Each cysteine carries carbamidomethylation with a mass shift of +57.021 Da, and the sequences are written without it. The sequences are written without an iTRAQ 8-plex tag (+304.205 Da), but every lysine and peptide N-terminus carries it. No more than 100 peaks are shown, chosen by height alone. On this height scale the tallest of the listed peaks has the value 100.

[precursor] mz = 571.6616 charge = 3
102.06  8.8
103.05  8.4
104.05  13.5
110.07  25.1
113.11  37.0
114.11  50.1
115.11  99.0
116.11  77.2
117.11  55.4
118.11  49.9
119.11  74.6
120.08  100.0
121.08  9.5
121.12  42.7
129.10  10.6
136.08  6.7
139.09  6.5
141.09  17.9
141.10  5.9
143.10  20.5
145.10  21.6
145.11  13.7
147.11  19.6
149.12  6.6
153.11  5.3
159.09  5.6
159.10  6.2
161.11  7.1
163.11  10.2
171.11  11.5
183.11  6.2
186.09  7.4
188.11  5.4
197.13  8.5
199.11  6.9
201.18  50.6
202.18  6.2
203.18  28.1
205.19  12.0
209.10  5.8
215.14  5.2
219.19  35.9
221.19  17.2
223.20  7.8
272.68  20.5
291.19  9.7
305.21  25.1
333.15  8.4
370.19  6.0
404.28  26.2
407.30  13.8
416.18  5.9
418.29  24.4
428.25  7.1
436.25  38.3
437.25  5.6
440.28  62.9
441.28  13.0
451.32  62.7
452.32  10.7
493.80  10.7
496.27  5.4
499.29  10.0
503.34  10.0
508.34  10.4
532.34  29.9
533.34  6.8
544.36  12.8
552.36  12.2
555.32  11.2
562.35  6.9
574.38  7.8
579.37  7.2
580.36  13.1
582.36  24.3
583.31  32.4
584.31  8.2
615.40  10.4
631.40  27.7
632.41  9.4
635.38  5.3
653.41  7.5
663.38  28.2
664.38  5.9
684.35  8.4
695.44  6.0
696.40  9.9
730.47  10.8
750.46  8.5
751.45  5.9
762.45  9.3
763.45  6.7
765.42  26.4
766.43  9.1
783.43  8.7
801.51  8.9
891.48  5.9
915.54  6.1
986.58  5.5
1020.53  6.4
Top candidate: INMVEELEK - very high
Molecular formula: C61[13C]14H129N17[15N]2O23S; Calculated monoisotopic mass: 1711.9640 Da; Matched intensity: 41%; Cleavages seen: 8 of 8; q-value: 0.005; Organism: Homo sapiens; Order not shown by the fragments: none
Annotation:
mz,ion
451.32,y1
580.36,y2
418.29,b1
532.34,b2
663.38,b3
762.45,b4
891.48,b5
1020.53,b6
562.35,y2-H2O
635.38,a3
102.06,imm(E)
104.05,imm(M)
305.21,intact tag
113.11,reporter ion
114.11,reporter ion
115.11,reporter ion
116.11,reporter ion
117.11,reporter ion
118.11,reporter ion
119.11,reporter ion
121.12,reporter ion
452.32,y1 isotope
533.34,b2 isotope
664.38,b3 isotope
763.45,b4 isotope

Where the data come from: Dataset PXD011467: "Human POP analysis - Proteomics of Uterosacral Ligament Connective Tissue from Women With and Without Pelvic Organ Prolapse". Sample organism: Homo sapiens. Sample details: material: uterosacral ligament connective tissue. Protein cleavage by trypsin. Analysis was carried out on Q Exactive.